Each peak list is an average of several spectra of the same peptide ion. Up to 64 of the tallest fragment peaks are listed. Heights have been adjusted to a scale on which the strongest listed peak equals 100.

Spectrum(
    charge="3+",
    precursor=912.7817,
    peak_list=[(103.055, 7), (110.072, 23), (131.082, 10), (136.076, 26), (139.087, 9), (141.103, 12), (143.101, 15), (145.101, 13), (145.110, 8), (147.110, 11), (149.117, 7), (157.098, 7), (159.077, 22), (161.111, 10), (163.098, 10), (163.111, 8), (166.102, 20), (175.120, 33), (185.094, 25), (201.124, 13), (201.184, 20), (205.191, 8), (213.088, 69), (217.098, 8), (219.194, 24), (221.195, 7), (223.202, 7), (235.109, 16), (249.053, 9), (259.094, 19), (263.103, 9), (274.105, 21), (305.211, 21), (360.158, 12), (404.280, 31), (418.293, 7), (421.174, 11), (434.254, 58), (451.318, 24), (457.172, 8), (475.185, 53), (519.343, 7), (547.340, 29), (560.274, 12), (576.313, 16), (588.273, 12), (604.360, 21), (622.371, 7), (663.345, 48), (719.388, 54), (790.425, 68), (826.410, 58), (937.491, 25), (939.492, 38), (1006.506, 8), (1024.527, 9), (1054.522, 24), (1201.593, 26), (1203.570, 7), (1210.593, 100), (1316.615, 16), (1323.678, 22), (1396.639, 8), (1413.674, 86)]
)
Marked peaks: {"175.120": "y1+ +R", "576.313": "y5+", "663.345": "y6+ +S", "826.410": "y7+ +Y", "939.492": "y8+ +L", "1054.522": "y9+ +D", "1201.593": "y10+ +F", "1316.615": "y11+ +D", "1413.674": "y12+ +P", "434.254": "b1+ +[iTRAQ8plex]-E", "547.340": "b2+ +L", "604.360": "b3+ +G", "719.388": "b4+ +N[Deamidated]", "790.425": "b5+ +A", "937.491": "b6+ +F", "1024.527": "b7+ +S", "1210.593": "b9+ +AD", "1323.678": "b10+ +I", "1396.639": "y12-NH3+", "1006.506": "b7-H2O+", "519.343": "a2+", "131.082": "int SA-CO", "159.077": "int SA", "185.094": "int PD-CO", "201.124": "int TV", "213.088": "int PD", "217.098": "int FS-H2O", "235.109": "int FS", "263.103": "int DF", "274.105": "int SAD", "360.158": "int PDF", "421.174": "int N[Deamidated]AFS", "475.185": "int PDFD", "588.273": "int PDFDL", "136.076": "imm(Y)", "305.211": "tag ion"}
Best match: [iTRAQ8plex]-ELGN[Deamidated]AFSADIPDFDLYSSNTVR (confidence 0.99)
Monoisotopic mass: 2735.3233 Da; Explained intensity: 76%; Backbone bonds with an ion: 17 of 21; Protein: Lipopolysaccharide core heptose(II)-phosphate phosphatase (ais, P45565); Protein's organism: Escherichia coli; Residues the ladder does not order: A8-D9, S18-V21

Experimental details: Species: Escherichia coli. Fragmentation technique: HCD.